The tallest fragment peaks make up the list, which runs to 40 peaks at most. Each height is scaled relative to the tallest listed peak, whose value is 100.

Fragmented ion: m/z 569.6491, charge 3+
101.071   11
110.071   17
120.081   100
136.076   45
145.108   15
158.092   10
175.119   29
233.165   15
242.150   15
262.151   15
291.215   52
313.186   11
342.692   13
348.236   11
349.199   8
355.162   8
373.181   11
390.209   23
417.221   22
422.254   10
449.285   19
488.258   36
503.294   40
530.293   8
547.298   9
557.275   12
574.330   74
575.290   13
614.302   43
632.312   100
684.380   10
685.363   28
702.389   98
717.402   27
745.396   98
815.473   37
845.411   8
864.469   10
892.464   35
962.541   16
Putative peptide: [+144.1021]-NSAASGLFIQAIQSR
How sure: secure, 99%
Calculated monoisotopic mass: 1705.9233 Da
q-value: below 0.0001
Protein: Huntingtin (Htt, P42859)
Peak identities: 120.08 immonium F, 632.31 b6, 745.40 b7, 702.39 y6, 574.33 y5, 614.30 b6-H2O, 503.29 y4, 815.47 y7, 488.26 b4, 892.46 b8, 175.12 y1, 685.36 y6-NH3, 717.40 a7, 390.21 y3, 417.22 b3, 962.54 y8, 145.11 whole tag, 242.15 internal IQ, 262.15 y2, 575.29 b5, 342.69 y6-H2O 2+, 557.28 b5-H2O, 373.18 y3-NH3, 101.07 immonium Q, 313.19 internal IQA, 158.09 y1-NH3, 684.38 y6-H2O, 864.47 a8, 547.30 a5

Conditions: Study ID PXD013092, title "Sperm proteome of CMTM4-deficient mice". The sample comes from Mus musculus. Recorded for this sample: material: sperm; itraq mix: Cmtm4 knockout and wild type. Digestion protease: trypsin. Run on Q Exactive.